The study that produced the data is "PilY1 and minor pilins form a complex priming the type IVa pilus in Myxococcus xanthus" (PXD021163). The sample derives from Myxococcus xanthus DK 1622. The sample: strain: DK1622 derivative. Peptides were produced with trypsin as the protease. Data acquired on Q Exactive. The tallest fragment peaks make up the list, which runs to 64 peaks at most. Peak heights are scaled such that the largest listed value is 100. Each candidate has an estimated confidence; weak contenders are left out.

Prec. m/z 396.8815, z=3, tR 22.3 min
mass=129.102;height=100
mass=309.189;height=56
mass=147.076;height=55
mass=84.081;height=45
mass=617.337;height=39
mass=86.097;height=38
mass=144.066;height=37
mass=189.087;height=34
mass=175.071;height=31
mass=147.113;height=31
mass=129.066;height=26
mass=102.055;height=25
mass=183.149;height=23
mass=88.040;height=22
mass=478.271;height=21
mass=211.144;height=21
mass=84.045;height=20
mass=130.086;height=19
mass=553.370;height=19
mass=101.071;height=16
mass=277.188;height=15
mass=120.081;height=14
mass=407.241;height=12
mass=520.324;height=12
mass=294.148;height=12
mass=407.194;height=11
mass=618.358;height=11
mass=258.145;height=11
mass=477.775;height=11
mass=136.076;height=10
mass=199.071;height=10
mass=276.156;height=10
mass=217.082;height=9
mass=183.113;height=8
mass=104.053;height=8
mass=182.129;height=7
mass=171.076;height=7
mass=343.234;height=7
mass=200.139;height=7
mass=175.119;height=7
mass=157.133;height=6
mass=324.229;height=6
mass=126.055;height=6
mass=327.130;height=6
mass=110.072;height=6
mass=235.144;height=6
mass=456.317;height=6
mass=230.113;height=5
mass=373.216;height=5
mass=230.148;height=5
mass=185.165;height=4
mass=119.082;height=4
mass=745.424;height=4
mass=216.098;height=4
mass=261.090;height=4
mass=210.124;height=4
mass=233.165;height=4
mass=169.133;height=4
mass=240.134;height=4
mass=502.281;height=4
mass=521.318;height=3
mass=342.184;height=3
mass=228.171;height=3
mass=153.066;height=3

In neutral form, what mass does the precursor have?
It comes to 1187.623 Da, via (m/z − 1.00728) × 3.

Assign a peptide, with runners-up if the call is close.
1. DTQVKPLMEK | near certain

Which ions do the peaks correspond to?
y1-H2O = 129.102, imm. K-NH3 = 84.081, y5 = 617.337, imm. L/I = 86.097, a2 = 189.087, y1 = 147.113, imm. E = 102.055, a1 = 88.040, y8-NH3++ = 478.271, imm. E-H2O = 84.045, y1-NH3 = 130.086, imm. Q = 101.071, y3 = 407.194, y2-H2O = 258.145, y8-H2O++ = 477.775, b2-H2O = 199.071, y2 = 276.156, b2 = 217.082, imm. M = 104.053, b3-H2O = 327.130, y6++ = 373.216, y6 = 745.424, internal PLM = 342.184

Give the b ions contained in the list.
b2.

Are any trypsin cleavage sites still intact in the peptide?
Missed cleavages: none.